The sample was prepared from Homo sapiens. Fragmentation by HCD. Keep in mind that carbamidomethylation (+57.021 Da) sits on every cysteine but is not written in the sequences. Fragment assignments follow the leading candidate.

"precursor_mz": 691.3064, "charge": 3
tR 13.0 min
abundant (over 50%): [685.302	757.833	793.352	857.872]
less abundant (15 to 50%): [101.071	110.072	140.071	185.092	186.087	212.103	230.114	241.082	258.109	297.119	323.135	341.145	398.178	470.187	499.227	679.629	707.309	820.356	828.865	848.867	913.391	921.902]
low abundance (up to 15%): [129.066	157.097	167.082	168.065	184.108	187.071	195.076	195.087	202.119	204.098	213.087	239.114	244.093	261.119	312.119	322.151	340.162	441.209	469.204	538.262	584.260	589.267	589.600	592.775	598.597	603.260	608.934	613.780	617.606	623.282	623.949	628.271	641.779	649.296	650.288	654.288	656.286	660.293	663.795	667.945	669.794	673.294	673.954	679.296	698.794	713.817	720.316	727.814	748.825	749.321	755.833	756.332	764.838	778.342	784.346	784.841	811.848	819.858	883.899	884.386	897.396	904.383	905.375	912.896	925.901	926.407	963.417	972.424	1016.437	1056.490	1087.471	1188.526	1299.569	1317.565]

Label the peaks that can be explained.
mz,ion
204.098,y2
261.119,y3
398.178,y4
499.227,y5
628.271,y6
1056.490,y10
592.775,y11²⁺
1299.569,y12
650.288,y12²⁺
707.309,y13²⁺
757.833,y14²⁺
793.352,y15²⁺
857.872,y16²⁺
921.902,y17²⁺
972.424,y18²⁺
230.114,b2
1016.437,b9
186.087,y2-H2O
187.071,y2-NH3
244.093,y3-NH3
584.260,y11-NH3²⁺
641.779,y12-NH3²⁺
698.794,y13-NH3²⁺
748.825,y14-H2O²⁺
749.321,y14-NH3²⁺
784.346,y15-H2O²⁺
784.841,y15-NH3²⁺
848.867,y16-H2O²⁺
912.896,y17-H2O²⁺
913.391,y17-NH3²⁺
963.417,y18-H2O²⁺
212.103,b2-H2O
213.087,b2-NH3
340.162,b3-H2O
341.145,b3-NH3
469.204,b4-H2O
470.187,b4-NH3
713.817,b13-H2O²⁺
778.342,b14-H2O²⁺
828.865,b15-H2O²⁺
897.396,b16-H2O²⁺
925.901,b17-H2O²⁺
101.071,a1
202.119,a2
685.302,prec-H2O³⁺
195.087,internal HG
239.114,internal TH
258.109,internal QE
110.072,immonium H

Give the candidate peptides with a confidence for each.
QTQEATNDQNRGTETHGQG - 99%

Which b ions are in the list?
b2 and b9.

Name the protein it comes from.
Cornulin (CRNN, Q9UBG3), residues 256 to 274.